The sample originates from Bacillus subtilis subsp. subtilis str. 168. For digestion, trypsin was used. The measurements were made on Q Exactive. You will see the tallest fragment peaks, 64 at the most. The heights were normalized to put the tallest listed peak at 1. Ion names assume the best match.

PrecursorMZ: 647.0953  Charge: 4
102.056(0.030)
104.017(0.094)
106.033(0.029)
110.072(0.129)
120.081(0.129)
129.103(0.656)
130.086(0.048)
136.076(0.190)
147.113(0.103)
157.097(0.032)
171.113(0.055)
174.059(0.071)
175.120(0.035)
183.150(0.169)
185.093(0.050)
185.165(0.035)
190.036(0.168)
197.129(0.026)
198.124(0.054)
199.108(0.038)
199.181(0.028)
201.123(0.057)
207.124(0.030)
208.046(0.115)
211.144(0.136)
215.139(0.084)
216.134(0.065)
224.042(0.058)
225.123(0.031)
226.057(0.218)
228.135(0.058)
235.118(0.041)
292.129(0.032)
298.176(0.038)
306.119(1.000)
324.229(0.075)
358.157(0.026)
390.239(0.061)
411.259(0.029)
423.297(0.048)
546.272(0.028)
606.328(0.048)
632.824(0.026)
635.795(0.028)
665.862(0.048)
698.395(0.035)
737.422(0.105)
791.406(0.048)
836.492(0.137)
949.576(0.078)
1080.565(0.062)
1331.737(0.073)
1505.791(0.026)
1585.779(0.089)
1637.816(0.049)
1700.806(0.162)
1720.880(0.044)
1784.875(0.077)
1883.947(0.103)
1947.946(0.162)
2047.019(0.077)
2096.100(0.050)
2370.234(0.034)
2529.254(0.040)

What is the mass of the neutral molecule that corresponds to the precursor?
That works out to 2584.352 Da: (m/z − 1.00728) × 4.

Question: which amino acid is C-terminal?
Residue: lysine (K).

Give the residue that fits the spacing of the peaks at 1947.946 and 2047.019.
For a gap of 99.073, the match is valine (V), with residue mass 99.068.

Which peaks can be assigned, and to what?
147.11 y1 +K, 390.24 y4 +GSV, 737.42 y7 +SFL, 836.49 y8 +V, 949.58 y9 +I, 665.86 y12++ +PHM[Oxidation], 1784.88 y16, 1947.95 y17 +Y, 2047.02 y18 +V, 1080.57 y19++ +L, 2370.23 y21 +PI, 216.13 b2 +KS, 157.10 b3++ +P, 546.27 b14+++, 129.10 y1-H2O, 130.09 y1-NH3, 1720.88 y16-CH4SO, 1883.95 y17-CH4SO, 2096.10 y19-CH4SO, 198.12 b2-H2O, 199.11 b2-NH3, 298.18 SPI internal, 324.23 PIL internal, 411.26 SPIL internal, 423.30 PILV internal, 102.06 Imm-E, 110.07 Imm-H, 120.08 Imm-F, 136.08 Imm-Y

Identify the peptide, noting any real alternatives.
{"KSPILVYGHMEPHM[Oxidation]IVSFLGSVK": "90%", "KSPILVYGHM[Oxidation]EPHMIVSFLGSVK": "5%"}
Positional isomers that this scan does not fully resolve.

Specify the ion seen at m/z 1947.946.
m/z 1947.946 is labelled y17, which refers to the last 17 residues (YGHMEPHMIVSFLGSVK), charge 1+.

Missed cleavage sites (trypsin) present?
1; cleavage was missed after K1.

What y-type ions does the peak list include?
y1, y4, y7, y8, y9, y12, y16, y17, y18, y19 and y21.